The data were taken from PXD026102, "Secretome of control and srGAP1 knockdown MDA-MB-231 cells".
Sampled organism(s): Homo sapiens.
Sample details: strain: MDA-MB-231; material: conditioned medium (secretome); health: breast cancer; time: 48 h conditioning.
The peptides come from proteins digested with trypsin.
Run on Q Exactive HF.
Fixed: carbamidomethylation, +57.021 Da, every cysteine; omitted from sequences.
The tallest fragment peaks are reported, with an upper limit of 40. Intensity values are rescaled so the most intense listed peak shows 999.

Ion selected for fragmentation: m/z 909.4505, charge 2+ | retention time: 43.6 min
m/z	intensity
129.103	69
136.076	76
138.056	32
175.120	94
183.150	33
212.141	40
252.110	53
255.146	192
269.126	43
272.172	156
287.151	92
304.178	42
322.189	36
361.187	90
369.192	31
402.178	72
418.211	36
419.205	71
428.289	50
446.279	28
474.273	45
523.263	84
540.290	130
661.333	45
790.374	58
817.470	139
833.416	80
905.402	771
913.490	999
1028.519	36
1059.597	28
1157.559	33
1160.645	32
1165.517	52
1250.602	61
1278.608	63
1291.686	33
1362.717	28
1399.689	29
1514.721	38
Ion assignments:
175.120 y1 +R
272.172 y2 +P
540.290 y5 +PGN
913.490 y8 +PYL
1028.519 y9 +D
1157.559 y10 +E
1399.689 y12 +LE
1514.721 y13 +D
304.178 b2 +FR
419.205 b3 +D
661.333 b5 +LE
790.374 b6 +E
905.402 b7 +D
1165.517 b9 +PY
1278.608 b10 +L
255.146 y2-NH3
369.192 y3-NH3
523.263 y5-NH3
287.151 b2-NH3
402.178 b3-NH3
1250.602 a10
269.126 internal PGN
136.076 immonium Y
What it could be: {"FRDLEEDPYLPGNPR": "99%"}
Modifications: none
Mass error: +6.6 ppm
Share of listed intensity explained: 79%
Cleavages seen: 9 of 14
From protein: Iduronate 2-sulfatase (IDS, P22304)
Location: 444-458
Residues whose order the peaks leave open: F1-R2, L4-E5, P8-Y9, P11-N13